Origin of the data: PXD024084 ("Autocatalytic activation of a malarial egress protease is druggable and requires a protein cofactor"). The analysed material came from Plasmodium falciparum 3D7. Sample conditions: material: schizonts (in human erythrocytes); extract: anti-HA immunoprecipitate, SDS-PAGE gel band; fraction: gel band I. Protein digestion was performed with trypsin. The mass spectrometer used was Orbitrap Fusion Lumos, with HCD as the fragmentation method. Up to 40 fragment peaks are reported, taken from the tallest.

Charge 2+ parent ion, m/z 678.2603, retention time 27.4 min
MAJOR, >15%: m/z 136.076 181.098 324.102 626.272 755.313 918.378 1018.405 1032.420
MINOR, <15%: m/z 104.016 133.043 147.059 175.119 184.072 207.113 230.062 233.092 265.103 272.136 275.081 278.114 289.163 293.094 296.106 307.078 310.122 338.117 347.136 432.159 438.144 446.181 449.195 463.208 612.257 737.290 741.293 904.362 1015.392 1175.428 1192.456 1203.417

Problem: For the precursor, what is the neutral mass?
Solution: Evaluating 2 × (m/z − 1.00728) gives 1354.506 Da.

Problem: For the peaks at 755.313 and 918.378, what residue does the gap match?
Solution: A gap of 163.065 fits tyrosine (Y), residue mass 163.063.

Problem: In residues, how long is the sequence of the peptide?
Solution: Residue count: 9.

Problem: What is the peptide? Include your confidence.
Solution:
#1 YC[Carbamidomethyl]NYEYC[Propionamide]NR	0.90

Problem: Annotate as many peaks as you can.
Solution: immonium C(cam) (133.04) | immonium Y (136.08) | y1 (175.12) | y2-NH3 (272.14) | int C[Carbamidomethyl]N (275.08) | int NY (278.11) | y2 (289.16) | a2 (296.11) | int YC[Propionamide]-CO (310.12) | b2 (324.10) | int YC[Propionamide] (338.12) | b3 (438.14) | y3-NH3 (446.18) | y3 (463.21) | y4 (626.27) | y5 (755.31) | y6 (918.38) | y7-NH3 (1015.39) | y7 (1032.42) | y8-NH3 (1175.43) | y8 (1192.46)

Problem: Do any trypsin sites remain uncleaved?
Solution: None present.

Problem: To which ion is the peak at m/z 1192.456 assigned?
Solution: The signal at m/z 1192.456 is annotated y8: the last 8 residues (CNYEYCNR), charge 1+.

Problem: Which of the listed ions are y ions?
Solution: y1, y2, y3, y4, y5, y6, y7 and y8.

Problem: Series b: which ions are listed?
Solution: b2 and b3.